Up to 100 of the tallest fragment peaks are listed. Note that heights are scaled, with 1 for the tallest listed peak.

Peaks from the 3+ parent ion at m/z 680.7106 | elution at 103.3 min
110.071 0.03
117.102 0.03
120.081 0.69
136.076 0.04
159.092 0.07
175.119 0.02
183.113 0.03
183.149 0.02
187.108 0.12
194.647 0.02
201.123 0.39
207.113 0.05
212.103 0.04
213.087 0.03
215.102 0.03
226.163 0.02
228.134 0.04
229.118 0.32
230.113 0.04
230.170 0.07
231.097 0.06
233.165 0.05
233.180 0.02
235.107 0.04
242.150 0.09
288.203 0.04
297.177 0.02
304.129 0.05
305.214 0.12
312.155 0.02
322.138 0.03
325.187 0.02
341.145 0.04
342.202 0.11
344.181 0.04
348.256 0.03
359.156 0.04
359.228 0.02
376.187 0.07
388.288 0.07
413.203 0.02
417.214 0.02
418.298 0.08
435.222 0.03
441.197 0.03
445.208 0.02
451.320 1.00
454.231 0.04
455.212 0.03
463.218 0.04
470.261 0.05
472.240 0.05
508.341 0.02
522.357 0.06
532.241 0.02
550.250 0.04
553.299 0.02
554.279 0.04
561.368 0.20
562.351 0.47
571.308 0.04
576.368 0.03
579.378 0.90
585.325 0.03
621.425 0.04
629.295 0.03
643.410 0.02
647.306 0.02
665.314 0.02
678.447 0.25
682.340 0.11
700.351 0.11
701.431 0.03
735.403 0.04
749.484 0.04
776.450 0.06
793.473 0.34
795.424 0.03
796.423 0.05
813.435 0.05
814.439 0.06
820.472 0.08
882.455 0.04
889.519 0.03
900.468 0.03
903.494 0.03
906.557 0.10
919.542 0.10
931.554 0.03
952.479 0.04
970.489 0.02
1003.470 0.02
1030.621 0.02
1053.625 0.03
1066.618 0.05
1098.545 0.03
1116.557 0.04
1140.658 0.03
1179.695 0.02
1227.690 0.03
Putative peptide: DLLQTELSSFLDVQK[+304.2071] [very strong]
Elemental formula: C85[13C]7H151N19[15N]2O30
Theoretical neutral mass: 2039.1111 Da
Precursor error: -0.6 ppm
Bonds covered: 13 of 14
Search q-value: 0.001
From protein: Protein S100-A1 (S100a1, P35467)
Location: 36-50
Precursor neutral mass: 2039.110 Da
What each peak is: y1 at 451.320, y1++ at 226.163, y2 at 579.378, y3 at 678.447, y4 at 793.473, y5 at 906.557, y6 at 1053.625, y7 at 1140.658, y8 at 1227.690, b2 at 229.118, b3 at 342.202, b4 at 470.261, b5 at 571.308, b6 at 700.351, b7 at 813.435, b8 at 900.468, y2-H2O at 561.368, y2-NH3 at 562.351, y4-NH3 at 776.450, b5-H2O at 553.299, b5-NH3 at 554.279, b6-H2O at 682.340, b7-H2O at 795.424, b8-H2O at 882.455, b10-H2O at 1116.557, a2 at 201.123, int. DV-CO at 187.108, int. SF-CO at 207.113, int. QT-H2O at 212.103, int. TE-H2O at 213.087, int. DV at 215.102, int. VQ at 228.134, int. QT at 230.113, int. TE at 231.097, int. SF at 235.107, int. LQ at 242.150, int. SSF-H2O at 304.129, int. SSF at 322.138, int. QTE-H2O at 341.145, int. TEL at 344.181, int. QTE at 359.156, int. FLD at 376.187, int. LSSF at 435.222, int. SFLD at 463.218, int. LQTE at 472.240, immonium F at 120.081, cleaved tag at 305.214

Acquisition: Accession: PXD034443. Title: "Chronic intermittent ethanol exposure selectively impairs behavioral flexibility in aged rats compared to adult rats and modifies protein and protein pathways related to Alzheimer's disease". Biological source: Rattus norvegicus. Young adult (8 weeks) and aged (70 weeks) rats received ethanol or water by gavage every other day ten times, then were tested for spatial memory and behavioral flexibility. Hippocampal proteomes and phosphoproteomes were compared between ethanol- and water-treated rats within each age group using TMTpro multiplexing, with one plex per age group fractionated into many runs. Conditions of this sample: material: hippocampus; time: young adult (8 weeks old at start); tmt mix: ethanol gavage and water gavage rats; fraction: 24. Digestion was done with trypsin. Data acquired on Q Exactive HF.